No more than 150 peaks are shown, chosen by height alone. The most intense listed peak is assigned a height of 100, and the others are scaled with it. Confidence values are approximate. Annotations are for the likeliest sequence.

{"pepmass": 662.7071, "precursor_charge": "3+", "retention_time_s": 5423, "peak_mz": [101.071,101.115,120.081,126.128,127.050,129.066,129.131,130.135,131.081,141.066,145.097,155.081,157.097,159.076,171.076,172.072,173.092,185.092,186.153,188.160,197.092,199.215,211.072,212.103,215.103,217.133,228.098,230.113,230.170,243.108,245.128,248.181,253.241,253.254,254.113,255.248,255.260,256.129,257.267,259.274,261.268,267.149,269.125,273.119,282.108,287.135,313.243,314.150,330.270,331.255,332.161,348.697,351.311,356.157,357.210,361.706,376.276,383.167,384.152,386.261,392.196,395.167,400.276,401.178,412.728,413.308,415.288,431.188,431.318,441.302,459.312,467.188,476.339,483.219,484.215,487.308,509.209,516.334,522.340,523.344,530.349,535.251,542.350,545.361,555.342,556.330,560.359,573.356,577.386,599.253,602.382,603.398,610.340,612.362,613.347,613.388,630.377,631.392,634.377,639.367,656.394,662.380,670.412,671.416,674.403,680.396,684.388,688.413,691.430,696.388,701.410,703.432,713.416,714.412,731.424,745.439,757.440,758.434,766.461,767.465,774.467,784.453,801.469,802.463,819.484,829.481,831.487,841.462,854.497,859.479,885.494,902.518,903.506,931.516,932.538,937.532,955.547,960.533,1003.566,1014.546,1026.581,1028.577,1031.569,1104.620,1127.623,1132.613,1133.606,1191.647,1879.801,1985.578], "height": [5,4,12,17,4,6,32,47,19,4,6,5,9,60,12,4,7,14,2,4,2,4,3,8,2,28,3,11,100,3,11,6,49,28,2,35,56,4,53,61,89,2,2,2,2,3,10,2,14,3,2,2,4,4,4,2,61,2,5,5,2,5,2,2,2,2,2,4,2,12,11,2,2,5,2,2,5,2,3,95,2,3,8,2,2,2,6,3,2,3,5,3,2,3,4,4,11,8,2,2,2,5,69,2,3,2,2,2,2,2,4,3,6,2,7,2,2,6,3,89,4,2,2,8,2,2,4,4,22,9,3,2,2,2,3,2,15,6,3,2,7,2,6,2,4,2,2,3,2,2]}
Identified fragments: y1 +K[+229.1629] = 376.276 | y2 +F = 523.344 | y3 +F = 670.412 | y4 +P = 767.465 | y5 +S = 854.497 | y6 +T = 955.547 | y7 +A = 1026.581 | y8 +T = 1127.623 | b2 +TG = 159.076 | b3 +A = 230.113 | b4 +G = 287.135 | b5 +N = 401.178 | b7 +TK[+229.1629] = 859.479 | b8 +T = 960.533 | b9 +A = 1031.569 | b10 +T = 1132.613 | y6-H2O = 937.532 | b2-H2O = 141.066 | b3-H2O = 212.103 | b4-H2O = 269.125 | b5-H2O = 383.167 | b5-NH3 = 384.152 | b6-H2O = 484.215 | b9-NH3 = 1014.546 | a7 = 831.487 | a8 = 932.538 | a9 = 1003.566 | a10 = 1104.620 | internal AGN = 243.108 | internal GNT = 273.119 | internal SPF-H2O = 314.150 | internal SPF = 332.161 | internal PFF = 392.196 | internal K[+229.1629]TA = 530.349 | internal TK[+229.1629]T-H2O = 542.350 | internal NTK[+229.1629]-H2O = 555.342 | internal TK[+229.1629]T = 560.359 | internal NTK[+229.1629] = 573.356 | internal GNTK[+229.1629] = 630.377 | internal NTK[+229.1629]T = 674.403 | immonium F = 120.081 | tag ion = 230.170 | reporter ion = 126.128 | reporter ion = 129.131 | reporter ion = 130.135 | y3 13C = 671.416 | b10 13C = 1133.606
Proposed sequence: TGAGNTK[+229.1629]TATSPFFK[+229.1629] (prob. 99%)
PTMs: a TMT 6/10/11-plex tag on K7 and a TMT 6/10/11-plex tag on K15 | Calculated monoisotopic mass: 1985.0988 Da | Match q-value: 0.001 | From protein: ZP domain-containing protein (MGAL_10B089244, A0A8B6GJD2) | Residues whose order the peaks leave open: T1-G2, T6-K7

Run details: Sample: Mytilus galloprovincialis. The study tests how two cryoprotectants, dimethyl sulfoxide and ethylene glycol, affect Mediterranean mussel oocytes, either alone with flash freezing or followed by monitored slow freezing, against seawater controls. Oocytes from four females were split into five treatments. The 20 samples were TMT-labelled and pooled, so each run holds a mix of conditions. Protease: trypsin. Analysis was carried out on LTQ Orbitrap Elite.